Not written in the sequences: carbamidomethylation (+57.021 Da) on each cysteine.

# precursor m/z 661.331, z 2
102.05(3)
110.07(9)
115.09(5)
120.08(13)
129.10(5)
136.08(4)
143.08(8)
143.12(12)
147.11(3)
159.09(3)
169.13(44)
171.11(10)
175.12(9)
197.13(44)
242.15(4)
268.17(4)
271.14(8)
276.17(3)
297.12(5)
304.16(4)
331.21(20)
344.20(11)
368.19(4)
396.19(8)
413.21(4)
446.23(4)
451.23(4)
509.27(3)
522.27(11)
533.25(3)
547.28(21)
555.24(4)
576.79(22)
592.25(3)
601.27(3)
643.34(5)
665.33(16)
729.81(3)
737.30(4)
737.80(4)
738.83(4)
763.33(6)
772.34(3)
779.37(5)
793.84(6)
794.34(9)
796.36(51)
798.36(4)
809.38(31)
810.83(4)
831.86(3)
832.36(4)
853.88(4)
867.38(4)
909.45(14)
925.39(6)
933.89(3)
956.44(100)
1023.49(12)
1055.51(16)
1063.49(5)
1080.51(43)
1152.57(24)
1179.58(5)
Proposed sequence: AAVGNIME(+14.02)AFER
Confidence: 90%
Mods: methylation on E8
Theoretical neutral mass: 1320.6496 Da
Intensity explained: 32%
Neutral mass: 1320.647 Da
Peak identities: 796.36 y6; 1080.51 y9; 665.33 y5; 909.45 y7; 120.08 Imm-F; 1023.49 y8; 522.27 y4; 175.12 y1; 143.08 b2; 271.14 int(VGN); 396.19 b5-NH3; 1179.58 y10; 115.09 a2; 1063.49 y9-NH3; 451.23 y3; 304.16 y2; 242.15 b3; 413.21 b5; 509.27 b6-NH3; 102.05 Imm-E

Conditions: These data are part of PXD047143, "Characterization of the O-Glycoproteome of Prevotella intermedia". organism=Prevotella intermedia ATCC 25611 = DSM 20706. The enzyme used for digestion was trypsin. These spectra were measured on Orbitrap Fusion Lumos.